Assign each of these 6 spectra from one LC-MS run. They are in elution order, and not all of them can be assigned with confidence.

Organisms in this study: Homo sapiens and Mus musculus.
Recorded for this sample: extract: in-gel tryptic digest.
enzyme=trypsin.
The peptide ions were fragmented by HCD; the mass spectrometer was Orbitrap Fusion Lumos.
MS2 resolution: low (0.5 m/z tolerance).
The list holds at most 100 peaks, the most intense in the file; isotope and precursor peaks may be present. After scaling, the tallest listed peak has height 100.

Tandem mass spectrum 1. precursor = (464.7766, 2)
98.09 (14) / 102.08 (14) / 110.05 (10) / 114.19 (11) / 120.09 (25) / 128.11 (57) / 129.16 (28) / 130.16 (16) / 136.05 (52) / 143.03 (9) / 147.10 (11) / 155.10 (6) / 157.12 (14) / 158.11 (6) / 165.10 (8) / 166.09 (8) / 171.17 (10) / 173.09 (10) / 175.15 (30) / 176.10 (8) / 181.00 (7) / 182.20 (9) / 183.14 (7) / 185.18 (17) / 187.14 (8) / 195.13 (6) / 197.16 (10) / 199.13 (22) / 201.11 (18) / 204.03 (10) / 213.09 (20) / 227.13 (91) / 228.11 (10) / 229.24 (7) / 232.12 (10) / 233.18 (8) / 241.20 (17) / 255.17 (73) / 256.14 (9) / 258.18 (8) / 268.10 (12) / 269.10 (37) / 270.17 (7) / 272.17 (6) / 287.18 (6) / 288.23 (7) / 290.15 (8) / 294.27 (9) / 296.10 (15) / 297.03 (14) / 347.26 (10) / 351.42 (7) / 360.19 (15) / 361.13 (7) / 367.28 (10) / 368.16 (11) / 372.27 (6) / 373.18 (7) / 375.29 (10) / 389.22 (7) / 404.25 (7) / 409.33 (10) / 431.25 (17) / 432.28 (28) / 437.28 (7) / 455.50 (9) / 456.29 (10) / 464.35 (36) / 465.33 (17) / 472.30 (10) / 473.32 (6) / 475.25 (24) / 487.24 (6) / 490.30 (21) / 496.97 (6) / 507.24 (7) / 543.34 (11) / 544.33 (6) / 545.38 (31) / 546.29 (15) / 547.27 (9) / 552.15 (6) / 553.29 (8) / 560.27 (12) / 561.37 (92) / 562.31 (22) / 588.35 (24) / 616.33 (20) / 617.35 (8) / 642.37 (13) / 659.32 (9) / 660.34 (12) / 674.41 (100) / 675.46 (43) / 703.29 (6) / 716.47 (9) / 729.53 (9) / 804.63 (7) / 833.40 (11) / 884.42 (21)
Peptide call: no confident match

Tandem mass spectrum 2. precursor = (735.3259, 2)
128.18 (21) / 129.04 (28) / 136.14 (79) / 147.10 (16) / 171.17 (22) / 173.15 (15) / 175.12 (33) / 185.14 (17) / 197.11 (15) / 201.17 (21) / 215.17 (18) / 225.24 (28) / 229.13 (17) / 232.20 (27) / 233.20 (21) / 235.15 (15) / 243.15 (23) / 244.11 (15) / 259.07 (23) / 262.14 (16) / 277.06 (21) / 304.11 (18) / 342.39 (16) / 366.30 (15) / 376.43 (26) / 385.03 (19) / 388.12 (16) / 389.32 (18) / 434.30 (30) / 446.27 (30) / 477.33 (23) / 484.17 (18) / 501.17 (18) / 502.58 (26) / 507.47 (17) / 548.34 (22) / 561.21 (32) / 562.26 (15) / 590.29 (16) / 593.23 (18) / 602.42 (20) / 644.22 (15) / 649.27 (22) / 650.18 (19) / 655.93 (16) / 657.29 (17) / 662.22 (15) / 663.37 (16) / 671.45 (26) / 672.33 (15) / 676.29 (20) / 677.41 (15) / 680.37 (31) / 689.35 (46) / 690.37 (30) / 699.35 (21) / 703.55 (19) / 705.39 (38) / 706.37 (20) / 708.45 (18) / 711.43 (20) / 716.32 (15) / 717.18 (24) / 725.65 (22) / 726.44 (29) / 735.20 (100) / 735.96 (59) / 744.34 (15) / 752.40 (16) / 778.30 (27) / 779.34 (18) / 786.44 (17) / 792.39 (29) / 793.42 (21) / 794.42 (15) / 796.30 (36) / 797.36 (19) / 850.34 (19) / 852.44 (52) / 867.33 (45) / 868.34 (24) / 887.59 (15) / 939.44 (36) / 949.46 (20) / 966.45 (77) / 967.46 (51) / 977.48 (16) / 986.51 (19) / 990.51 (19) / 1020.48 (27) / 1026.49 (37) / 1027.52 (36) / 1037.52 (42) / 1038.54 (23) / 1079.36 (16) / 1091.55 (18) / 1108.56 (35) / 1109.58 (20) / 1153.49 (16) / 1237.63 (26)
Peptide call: no confident match

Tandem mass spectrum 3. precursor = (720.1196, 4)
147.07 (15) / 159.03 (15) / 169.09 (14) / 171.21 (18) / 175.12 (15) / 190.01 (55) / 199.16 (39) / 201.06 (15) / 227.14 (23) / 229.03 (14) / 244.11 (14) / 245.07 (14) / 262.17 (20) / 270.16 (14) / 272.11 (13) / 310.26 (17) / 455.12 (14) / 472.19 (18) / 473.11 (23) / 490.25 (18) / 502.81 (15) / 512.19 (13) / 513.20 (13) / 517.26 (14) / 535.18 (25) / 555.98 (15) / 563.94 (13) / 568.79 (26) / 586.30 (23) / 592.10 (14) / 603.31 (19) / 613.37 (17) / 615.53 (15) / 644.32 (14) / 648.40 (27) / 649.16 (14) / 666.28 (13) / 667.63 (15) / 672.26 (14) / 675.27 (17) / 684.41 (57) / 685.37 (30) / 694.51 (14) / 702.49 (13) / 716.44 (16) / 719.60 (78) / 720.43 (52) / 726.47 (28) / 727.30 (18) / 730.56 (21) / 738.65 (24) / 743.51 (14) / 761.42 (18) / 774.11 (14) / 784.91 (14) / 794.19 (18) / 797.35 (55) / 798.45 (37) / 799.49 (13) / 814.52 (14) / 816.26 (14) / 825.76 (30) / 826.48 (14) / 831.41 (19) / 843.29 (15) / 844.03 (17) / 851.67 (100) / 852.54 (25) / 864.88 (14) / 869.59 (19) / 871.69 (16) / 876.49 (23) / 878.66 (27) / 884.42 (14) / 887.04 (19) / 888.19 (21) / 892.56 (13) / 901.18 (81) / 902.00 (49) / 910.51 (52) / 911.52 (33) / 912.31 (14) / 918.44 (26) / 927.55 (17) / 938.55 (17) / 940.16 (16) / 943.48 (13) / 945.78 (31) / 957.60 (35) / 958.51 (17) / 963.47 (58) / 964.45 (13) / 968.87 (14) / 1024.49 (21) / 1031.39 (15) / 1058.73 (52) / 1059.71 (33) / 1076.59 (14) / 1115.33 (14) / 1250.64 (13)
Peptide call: unassigned

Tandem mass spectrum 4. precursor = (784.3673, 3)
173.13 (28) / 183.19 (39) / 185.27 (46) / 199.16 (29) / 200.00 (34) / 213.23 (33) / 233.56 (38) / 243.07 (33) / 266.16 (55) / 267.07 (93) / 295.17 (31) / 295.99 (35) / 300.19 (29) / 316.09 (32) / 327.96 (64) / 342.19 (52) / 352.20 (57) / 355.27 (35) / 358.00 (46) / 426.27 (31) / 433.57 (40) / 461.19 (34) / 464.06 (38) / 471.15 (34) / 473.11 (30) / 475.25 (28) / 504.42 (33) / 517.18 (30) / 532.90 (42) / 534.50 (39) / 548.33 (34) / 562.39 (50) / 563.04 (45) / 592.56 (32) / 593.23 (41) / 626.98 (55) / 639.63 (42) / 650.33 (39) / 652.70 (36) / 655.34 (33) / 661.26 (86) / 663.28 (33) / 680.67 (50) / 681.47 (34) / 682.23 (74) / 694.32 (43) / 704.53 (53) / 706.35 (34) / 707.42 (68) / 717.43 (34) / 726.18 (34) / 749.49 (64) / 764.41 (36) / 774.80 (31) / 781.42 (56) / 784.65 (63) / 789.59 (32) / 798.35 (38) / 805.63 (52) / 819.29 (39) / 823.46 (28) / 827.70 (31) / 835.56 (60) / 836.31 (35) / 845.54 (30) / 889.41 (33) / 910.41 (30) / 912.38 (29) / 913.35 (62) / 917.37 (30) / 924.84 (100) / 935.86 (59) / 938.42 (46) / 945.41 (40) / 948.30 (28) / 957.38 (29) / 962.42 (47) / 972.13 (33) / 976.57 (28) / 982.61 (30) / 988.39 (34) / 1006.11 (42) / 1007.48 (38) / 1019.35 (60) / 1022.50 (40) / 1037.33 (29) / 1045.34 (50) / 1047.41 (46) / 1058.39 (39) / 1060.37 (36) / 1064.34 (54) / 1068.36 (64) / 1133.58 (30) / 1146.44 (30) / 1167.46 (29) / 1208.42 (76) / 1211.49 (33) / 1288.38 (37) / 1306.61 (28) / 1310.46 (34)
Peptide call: none found

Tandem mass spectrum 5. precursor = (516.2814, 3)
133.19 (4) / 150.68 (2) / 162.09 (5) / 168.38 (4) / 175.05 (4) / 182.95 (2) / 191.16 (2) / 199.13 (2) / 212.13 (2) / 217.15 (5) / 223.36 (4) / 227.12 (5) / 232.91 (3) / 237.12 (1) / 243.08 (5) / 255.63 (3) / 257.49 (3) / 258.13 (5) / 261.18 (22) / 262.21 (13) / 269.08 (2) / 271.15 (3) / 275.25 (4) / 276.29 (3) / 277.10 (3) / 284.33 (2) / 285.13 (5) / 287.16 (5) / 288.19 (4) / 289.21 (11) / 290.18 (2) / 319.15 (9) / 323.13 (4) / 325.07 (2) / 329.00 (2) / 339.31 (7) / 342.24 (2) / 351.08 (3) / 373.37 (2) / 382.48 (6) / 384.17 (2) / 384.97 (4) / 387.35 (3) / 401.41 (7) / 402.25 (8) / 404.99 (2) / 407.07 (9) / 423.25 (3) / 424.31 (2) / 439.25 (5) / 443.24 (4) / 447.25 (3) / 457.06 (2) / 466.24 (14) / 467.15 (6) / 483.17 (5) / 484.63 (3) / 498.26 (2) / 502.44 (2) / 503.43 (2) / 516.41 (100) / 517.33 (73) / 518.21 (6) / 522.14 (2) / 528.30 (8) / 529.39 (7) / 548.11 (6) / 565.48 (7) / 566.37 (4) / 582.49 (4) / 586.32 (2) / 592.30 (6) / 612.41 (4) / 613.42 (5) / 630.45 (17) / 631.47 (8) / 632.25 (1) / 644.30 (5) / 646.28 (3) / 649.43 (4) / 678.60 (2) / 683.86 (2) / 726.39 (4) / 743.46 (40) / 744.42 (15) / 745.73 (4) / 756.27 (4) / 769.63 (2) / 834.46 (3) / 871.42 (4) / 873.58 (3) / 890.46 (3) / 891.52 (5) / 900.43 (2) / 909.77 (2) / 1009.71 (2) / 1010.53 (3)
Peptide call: not identified

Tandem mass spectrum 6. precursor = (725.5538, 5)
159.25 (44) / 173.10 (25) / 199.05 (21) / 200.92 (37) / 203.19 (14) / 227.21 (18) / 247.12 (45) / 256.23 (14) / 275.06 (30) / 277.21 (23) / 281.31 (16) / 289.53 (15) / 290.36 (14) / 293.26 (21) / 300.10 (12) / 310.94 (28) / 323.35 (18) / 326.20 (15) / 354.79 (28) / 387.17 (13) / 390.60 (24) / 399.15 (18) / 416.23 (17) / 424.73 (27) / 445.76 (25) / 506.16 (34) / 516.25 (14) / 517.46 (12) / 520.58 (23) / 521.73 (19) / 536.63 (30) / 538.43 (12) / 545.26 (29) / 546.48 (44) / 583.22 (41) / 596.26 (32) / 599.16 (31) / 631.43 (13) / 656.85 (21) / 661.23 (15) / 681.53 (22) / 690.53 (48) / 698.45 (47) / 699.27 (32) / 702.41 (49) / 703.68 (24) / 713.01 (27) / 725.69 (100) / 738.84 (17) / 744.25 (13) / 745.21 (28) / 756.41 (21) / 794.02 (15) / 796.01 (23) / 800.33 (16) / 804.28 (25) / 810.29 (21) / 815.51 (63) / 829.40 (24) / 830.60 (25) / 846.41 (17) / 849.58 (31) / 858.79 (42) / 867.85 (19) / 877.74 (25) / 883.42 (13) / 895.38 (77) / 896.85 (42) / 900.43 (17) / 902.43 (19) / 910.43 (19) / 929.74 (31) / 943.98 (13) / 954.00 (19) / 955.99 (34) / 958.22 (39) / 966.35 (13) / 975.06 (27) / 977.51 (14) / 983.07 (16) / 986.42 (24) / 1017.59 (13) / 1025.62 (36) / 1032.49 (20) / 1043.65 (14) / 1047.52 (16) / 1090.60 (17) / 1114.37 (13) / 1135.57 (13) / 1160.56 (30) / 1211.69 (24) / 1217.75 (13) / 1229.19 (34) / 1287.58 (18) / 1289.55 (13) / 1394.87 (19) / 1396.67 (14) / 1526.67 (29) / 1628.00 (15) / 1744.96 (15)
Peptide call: unidentified